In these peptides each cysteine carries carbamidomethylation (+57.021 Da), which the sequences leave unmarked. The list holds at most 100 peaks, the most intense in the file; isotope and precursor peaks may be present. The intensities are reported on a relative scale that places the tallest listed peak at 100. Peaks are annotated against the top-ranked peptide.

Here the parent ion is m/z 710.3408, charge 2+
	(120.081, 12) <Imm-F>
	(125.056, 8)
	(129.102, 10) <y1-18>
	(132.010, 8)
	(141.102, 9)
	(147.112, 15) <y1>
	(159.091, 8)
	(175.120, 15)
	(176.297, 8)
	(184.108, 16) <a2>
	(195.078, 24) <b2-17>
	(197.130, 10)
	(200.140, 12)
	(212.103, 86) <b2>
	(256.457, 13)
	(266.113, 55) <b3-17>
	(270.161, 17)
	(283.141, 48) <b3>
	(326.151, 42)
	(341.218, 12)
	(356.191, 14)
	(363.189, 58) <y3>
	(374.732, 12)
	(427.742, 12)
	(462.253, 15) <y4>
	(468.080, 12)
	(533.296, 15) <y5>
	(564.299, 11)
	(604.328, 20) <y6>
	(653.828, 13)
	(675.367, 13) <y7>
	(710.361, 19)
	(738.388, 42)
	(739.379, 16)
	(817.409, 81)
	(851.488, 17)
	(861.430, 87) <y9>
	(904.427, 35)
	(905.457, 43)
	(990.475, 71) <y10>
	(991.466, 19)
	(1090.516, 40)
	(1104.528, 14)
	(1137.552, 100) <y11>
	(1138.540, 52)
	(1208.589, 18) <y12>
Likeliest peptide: NPAFEDAAAAVSEK
Assignment confidence: 0.99
Chemical formula: C61H94N16O23 | Calculated mass: 1418.6678 Da | Precursor mass error: -0.5 ppm | Intensity explained: 52% | Backbone bonds with an ion: 10 of 13 | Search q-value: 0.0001 | Protein match: alpha-1,2-Mannosidase (LOC113493937, A0A7E5VHH2) | Position in protein: 306-319 | Taxon: Trichoplusia ni | Neutral mass: 1418.667 Da | Residues the ladder does not order: N1-P2, D6-A7, S12-E13

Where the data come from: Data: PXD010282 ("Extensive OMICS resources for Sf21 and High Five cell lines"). The study covers Spodoptera frugiperda and Trichoplusia ni. The sample: strain: High Five; material: cells; extract: tryptic peptides, high pH reversed-phase prefractionated; method: MaxQuant Andromeda peak list, HCD FTMS. Protease: trypsin. The software merged each recognised isotope cluster into one peak at charge 1.